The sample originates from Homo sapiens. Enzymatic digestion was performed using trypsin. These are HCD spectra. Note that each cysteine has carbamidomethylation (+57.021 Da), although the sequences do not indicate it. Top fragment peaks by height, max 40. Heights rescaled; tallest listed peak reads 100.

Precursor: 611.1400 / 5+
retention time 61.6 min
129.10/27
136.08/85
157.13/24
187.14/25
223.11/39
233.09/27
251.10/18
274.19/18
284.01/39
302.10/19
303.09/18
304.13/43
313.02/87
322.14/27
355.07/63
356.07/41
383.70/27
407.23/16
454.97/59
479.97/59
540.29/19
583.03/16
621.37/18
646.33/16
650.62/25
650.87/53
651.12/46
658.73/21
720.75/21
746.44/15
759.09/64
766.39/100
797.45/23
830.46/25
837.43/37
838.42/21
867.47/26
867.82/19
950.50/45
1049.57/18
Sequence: YSAIQTLDGEIDLKLLTKVLAPEHEVR (90%)
PTMs: none
Chemical formula: C137H227N35O43
Monoisotopic mass: 3050.6652 Da
Matched intensity: 47%
Species: Homo sapiens
Order taken from the database: Y1-S2, I4-Q5, T6-L7, G9-E10, I11-K18, P22-E23, H24-E25, V26-R27
Peak assignments:
129.10/27 "?"
136.08/85 "imm(Y)"
157.13/24 "?"
187.14/25 "?"
223.11/39 "a2"
233.09/27 "b2-H2O"
251.10/18 "b2"
274.19/18 "y2"
284.01/39 "?"
302.10/19 "int(DGE)"
303.09/18 "?"
304.13/43 "b3-H2O"
313.02/87 "?"
322.14/27 "b3"
355.07/63 "?"
356.07/41 "?"
383.70/27 "y6(2+)"
407.23/16 "?"
454.97/59 "?"
479.97/59 "?"
540.29/19 "y4"
583.03/16 "?"
621.37/18 "?"
646.33/16 "?"
650.62/25 "?"
650.87/53 "?"
651.12/46 "?"
658.73/21 "y17(3+)"
720.75/21 "y19(3+)"
746.44/15 "?"
759.09/64 "y20(3+)"
766.39/100 "y6"
797.45/23 "?"
830.46/25 "y22(3+)"
837.43/37 "y7"
838.42/21 "?"
867.47/26 "?"
867.82/19 "?"
950.50/45 "y8"
1049.57/18 "y9"